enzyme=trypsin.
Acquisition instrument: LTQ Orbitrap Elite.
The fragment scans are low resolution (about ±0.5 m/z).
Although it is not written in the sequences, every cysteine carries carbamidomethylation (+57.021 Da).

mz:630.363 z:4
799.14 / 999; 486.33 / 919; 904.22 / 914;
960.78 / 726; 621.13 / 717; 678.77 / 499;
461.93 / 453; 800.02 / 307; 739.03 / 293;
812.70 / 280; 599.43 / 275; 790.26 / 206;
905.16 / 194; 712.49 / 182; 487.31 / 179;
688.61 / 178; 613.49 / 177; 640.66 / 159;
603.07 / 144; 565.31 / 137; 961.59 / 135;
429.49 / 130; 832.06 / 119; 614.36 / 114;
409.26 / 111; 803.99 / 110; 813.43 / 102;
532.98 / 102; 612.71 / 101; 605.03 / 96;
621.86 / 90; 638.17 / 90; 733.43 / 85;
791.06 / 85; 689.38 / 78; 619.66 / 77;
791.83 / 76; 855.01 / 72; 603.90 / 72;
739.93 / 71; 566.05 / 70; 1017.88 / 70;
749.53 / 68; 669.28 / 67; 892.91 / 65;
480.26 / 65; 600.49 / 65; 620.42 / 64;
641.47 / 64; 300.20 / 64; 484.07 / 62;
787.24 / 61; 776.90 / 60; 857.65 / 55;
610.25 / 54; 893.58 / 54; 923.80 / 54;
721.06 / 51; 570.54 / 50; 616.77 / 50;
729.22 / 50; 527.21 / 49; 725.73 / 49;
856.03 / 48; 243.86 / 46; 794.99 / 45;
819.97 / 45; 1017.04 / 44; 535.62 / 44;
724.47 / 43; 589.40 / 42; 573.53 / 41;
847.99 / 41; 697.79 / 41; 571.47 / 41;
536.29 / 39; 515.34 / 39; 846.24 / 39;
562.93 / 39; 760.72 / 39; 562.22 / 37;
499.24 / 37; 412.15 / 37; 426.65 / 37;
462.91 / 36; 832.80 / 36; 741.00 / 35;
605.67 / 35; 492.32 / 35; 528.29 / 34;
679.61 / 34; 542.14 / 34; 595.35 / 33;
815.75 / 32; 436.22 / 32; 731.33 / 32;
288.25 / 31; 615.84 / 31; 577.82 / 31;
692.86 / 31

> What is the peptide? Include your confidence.
FGAPHQQYLRPTTVPLILPTLR
Confidence: secure, 99%

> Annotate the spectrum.
288.25 (y2), 486.33 (y4), 599.43 (y5), 712.49 (y6), 461.93 (y8^2), 612.71 (y11^2), 739.03 (y13^2), 638.17 (b6), 799.14 (b14^2), 904.22 (b16^2), 960.78 (b17^2), 678.77 (b18^3), 487.31 (y4 13C), 600.49 (y5 13C)

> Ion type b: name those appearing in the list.
b6, b14, b16, b17 and b18.

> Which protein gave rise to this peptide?
Mitochondrial RNA binding complex 1 subunit (Tb04.1D20.380, Q57Y19), residues 557 to 578 (shared; other genes: 1).

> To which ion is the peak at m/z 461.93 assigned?
For m/z 461.93, the assignment is y8^2: the last 8 residues (PLILPTLR), charge 2+.

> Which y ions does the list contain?
y2, y4, y5, y6, y8, y11 and y13.